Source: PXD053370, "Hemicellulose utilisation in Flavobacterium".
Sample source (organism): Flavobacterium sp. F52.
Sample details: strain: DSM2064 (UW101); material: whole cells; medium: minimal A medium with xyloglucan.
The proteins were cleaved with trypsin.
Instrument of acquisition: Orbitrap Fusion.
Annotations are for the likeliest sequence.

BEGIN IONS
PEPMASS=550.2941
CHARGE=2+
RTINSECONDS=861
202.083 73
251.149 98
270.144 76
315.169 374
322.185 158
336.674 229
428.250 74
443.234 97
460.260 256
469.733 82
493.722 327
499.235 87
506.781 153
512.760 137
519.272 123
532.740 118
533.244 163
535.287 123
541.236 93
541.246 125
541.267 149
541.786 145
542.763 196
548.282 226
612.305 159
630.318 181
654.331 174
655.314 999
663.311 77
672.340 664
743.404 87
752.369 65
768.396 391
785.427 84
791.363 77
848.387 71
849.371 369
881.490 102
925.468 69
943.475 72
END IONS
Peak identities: 655.31 y5-NH3; 672.34 y5; 768.40 y6-NH3; 315.17 b3; 460.26 y3; 336.67 y5++; 654.33 y5-H2O; 506.78 y8++; 541.79 p-NH3++; 881.49 y7-NH3; 443.23 y3-NH3; 785.43 y6; 428.25 b4; 202.08 b2; 925.47 b8
Putative peptide: SNILPDRER (99%)
Modified residues: none
Molecular formula: C45H78N16O16
Calculated monoisotopic mass: 1098.5782 Da
Precursor mass error: -4.1 ppm
Intensity explained: 53%
Backbone bonds with an ion: 6 of 8
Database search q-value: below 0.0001
Observed mass: 1098.574 Da
Order not fixed by the main ion series: P5-D6, R7-E8
Another precursor seems to contribute: LHGQDPEFR/2 at m/z 549.77, with 251.15 b2; 322.19 y2; 548.28 y4; 663.31 y5; 791.36 y6; 848.39 y7